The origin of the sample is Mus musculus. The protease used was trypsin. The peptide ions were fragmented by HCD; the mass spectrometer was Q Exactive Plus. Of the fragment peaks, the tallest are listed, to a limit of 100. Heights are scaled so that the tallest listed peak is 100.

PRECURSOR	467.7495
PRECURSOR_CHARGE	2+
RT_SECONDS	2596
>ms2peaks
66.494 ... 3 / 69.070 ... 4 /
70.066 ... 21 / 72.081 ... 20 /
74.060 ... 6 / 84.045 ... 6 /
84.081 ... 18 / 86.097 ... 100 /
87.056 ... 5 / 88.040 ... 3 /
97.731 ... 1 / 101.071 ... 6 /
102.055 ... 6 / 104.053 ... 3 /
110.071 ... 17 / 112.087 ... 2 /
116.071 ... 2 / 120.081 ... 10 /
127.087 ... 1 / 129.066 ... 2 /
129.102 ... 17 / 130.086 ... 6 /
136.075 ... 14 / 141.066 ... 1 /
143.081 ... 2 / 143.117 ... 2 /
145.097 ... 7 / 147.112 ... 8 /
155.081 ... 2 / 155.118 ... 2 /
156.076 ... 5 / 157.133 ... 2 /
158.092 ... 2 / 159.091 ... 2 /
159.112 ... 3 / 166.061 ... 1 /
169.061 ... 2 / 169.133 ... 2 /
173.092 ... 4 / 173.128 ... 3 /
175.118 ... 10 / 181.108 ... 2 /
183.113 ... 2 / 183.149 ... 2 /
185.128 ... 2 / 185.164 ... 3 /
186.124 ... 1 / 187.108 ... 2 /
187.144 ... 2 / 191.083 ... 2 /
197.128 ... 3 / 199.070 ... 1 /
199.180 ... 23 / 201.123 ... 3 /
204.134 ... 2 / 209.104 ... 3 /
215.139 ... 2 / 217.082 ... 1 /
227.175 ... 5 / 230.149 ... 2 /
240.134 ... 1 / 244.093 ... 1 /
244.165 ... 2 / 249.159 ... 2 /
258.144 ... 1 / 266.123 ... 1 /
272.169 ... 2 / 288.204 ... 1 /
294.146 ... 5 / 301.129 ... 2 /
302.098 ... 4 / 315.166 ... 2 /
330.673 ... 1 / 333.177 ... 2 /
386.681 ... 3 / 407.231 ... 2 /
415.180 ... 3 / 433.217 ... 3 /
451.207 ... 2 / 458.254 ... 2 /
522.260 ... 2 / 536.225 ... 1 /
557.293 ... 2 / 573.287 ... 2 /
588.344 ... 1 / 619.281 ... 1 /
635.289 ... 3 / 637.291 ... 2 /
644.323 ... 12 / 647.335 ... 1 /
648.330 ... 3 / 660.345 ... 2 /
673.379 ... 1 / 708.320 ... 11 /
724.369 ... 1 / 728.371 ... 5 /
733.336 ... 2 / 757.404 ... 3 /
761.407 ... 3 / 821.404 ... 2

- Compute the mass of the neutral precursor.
  The value is 933.484 Da, the product of (m/z − 1.00728) and 2.

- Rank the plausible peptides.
  IIADDLM[Oxidation]K (very high)

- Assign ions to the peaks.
  y1 147.11
y2 294.15
y3 407.23
y4 522.26
y6 708.32
y7 821.40
b2 227.18
y1-H2O 129.10
y1-NH3 130.09
y2-CH4SO 230.15
y5-CH4SO 573.29
y6-CH4SO 644.32
y7-CH4SO 757.40
a2 199.18
ADD internal 302.10
IADD internal 415.18
K-NH3 immonium 84.08
L/I immonium 86.10
D immonium 88.04
M immonium 104.05

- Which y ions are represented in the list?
  y1, y2, y3, y4, y6 and y7.